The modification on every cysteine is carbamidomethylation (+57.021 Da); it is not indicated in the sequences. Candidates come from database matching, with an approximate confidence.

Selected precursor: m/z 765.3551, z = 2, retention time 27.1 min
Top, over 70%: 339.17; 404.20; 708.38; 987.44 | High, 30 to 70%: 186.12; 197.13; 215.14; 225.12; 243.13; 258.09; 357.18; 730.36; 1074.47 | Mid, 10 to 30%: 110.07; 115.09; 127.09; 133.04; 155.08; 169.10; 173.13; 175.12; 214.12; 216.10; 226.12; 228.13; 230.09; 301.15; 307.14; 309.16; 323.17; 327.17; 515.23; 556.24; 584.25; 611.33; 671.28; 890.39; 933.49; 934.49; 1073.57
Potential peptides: {"ELNVSPCPTQPCK": 0.99}
Modified residues: only the fixed ones
Elemental formula: C63H104N18O22S2
Calculated mass: 1528.7014 Da
Precursor error: -3.8 ppm
Intensity explained: 68%
Bonds covered: 8 of 12
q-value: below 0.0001
Organism: Felis catus
Order taken from the database: E1-L2, P8-Q10, C12-K13
Fragment annotation: 307.14 (y2), 404.20 (y3), 730.36 (y6), 890.39 (y7), 987.44 (y8), 1074.47 (y9), 243.13 (b2), 357.18 (b3), 515.23 (y4-NH3), 225.12 (b2-H2O), 339.17 (b3-H2O), 215.14 (a2), 186.12 (internal NV-CO), 214.12 (internal NV), 226.12 (internal QP), 228.13 (internal LN), 258.09 (internal PC), 309.16 (internal PTQ-H2O), 327.17 (internal PTQ), 584.25 (internal PCPTQ), 133.04 (imm(C(cam)))

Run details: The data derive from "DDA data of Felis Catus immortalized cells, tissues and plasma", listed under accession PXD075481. The origin of the sample is Felis catus. The sample: material: brain tissue; health: healthy. Protease for the digest: trypsin. Run on Q Exactive HF, fragmented with HCD.